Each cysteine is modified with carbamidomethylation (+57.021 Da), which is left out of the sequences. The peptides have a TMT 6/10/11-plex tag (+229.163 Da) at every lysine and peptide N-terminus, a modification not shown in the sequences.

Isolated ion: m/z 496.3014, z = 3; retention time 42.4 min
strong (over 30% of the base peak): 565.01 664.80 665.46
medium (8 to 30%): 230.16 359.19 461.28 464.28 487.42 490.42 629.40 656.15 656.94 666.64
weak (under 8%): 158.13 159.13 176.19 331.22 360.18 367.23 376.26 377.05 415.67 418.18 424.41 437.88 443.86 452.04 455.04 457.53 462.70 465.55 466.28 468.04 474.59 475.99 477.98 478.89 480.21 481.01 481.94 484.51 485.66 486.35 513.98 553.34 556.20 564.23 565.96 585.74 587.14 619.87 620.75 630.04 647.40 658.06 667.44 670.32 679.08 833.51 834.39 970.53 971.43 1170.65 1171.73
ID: EHGSNKK
P(correct): 98%
Close rivals: none
Mods: only the fixed ones | Calculated mass: 1485.8872 Da | Matched intensity: 20% | Bonds covered: 4 of 6 | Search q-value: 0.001 | Protein: ATP-dependent RNA helicase A (Dhx9, A0A8I6ABZ7) | Taxon: Rattus norvegicus | Neutral mass: 1485.882 Da
Interpreted peaks: y1 = 376.26; y3++ = 424.41; y4++ = 468.04; y6++ = 565.01; y6+++ = 377.05; b1 = 359.19; y5-H2O++ = 487.42; p-H2O+++ = 490.42; b1 isotope = 360.18

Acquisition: Sample: Rattus norvegicus. Recorded for this sample: strain: Han Wistar (RjHan:WI); time: 12 weeks on diet; diet: CDAA and CSAA animals mixed in one TMT plex. Proteolytic enzyme: trypsin. Note that the data were acquired on Orbitrap Fusion Lumos with CID fragmentation. Fragment m/z values are accurate only to about 0.5.